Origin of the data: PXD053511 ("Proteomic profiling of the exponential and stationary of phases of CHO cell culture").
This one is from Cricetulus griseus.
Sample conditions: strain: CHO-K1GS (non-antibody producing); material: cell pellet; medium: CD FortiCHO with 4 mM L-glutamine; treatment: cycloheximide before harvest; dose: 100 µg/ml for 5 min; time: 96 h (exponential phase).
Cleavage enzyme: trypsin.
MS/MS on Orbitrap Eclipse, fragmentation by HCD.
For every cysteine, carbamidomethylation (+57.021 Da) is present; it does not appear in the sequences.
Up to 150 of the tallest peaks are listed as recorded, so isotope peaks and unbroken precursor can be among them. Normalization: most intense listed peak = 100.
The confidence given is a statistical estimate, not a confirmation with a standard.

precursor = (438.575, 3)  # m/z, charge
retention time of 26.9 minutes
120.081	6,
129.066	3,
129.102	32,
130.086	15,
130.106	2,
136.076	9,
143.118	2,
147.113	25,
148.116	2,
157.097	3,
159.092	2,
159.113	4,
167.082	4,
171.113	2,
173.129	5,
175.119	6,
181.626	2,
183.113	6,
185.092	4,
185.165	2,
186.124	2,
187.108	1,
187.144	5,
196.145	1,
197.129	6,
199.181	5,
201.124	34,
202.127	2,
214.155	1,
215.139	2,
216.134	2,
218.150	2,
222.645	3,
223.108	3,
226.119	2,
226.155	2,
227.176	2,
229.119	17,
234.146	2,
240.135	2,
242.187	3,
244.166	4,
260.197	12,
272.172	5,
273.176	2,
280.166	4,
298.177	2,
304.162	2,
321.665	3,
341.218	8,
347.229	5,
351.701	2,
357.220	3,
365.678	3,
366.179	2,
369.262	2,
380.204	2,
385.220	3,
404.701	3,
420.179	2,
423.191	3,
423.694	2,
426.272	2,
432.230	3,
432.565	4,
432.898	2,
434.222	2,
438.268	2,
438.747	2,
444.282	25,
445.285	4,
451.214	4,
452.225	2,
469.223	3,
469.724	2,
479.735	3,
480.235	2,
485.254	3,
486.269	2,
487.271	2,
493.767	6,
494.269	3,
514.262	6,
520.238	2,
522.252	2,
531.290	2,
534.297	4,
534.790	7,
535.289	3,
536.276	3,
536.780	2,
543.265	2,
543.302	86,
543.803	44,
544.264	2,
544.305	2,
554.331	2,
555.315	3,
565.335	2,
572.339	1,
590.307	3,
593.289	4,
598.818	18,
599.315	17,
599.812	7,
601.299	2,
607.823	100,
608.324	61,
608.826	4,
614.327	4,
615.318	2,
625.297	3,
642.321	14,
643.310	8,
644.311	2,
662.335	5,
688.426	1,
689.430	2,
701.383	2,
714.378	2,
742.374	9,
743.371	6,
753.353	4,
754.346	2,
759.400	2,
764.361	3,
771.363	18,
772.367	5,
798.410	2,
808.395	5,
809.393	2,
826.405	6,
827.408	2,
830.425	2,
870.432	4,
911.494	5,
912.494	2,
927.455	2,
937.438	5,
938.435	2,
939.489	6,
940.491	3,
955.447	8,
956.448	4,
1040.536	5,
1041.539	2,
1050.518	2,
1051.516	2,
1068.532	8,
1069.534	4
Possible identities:
1. VEVREEQPSLK [99%]
PTMs: none; Molecular formula: C56H96N16O20; Calculated mass: 1312.6987 Da; Intensity explained: 64%; Bonds covered: 10 of 10; Neutral mass: 1312.703 Da
Labelled peaks: y10(2+) (607.823); y9(2+) (543.302); y10(2+) isotope (608.324); y9(2+) isotope (543.803); a2 (201.124); y1-H2O (129.102); y4 (444.282); y1 (147.113); y10-H2O(2+) (598.818); y10-H2O(2+) isotope (599.315); b2 (229.119); y1-NH3 (130.086); y2 (260.197); b6 (742.374); y10-H2O(2+) 2nd isotope (599.812); y9-NH3(2+) (534.790); int EVRE (514.262); b6 isotope (743.371); y8(2+) (493.767); y3 (347.229); y10(2+) 2nd isotope (608.826); b7 (870.432); y4 isotope (445.285); y9-H2O(2+) (534.297); int PS-H2O (167.082); int PSL-H2O (280.166); int PS (185.092); y8(2+) isotope (494.269); y4(2+) (222.645); y5-NH3 (555.315); y9-NH3(2+) isotope (535.289); int PS-CO (157.097); y8-NH3(2+) (485.254); y2-H2O (242.187); int EVR (385.220); a2 isotope (202.127); y9(2+) 2nd isotope (544.305); int PSL (298.177); y7 (830.425); y4-H2O (426.272); y1-H2O isotope (130.106); y5-H2O (554.331); a6 (714.378); y1 isotope (148.116); int QP (226.119); y6 (701.383); y5 (572.339)